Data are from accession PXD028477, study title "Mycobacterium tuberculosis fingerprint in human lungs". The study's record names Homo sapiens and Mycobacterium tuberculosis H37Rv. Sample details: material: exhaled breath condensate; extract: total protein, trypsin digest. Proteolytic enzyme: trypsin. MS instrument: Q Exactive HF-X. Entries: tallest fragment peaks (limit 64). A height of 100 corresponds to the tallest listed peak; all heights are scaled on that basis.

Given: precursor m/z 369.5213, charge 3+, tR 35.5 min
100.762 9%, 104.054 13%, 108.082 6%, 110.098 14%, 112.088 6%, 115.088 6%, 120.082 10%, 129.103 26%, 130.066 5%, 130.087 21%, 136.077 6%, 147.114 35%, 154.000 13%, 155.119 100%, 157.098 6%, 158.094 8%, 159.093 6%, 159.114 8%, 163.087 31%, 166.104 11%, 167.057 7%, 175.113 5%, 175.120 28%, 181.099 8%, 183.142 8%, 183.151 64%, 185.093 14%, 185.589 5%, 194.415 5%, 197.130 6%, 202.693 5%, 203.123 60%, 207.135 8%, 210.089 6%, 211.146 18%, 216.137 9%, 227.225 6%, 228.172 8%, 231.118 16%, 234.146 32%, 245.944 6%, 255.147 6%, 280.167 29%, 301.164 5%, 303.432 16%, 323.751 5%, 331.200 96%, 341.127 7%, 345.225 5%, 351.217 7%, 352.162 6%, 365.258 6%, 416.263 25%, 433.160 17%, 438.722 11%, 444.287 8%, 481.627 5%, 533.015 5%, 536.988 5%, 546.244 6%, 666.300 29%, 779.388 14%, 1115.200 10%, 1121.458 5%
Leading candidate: VMPIC[Cysteinyl]LPSK (probable, 90%)
Calculated monoisotopic mass: 1105.5334 Da | Precursor mass error: +7.8 ppm | Intensity explained: 41% | Bonds covered: 7 of 8 | Order not fixed by the main ion series: V1-M2
Assignments:
y3	331.200
a2	203.123
y1	147.114
y2	234.146
y5	666.300
y1-H2O	129.103
y1-NH3	130.087
int(PIC[Cysteinyl])	433.160
b2	231.118
y6	779.388
imm(M)	104.054
y3++	166.104
y7++	438.722
y2-H2O	216.137
y4	444.287
int(PIC[Cysteinyl]L)	546.244
y3-H2O++	157.098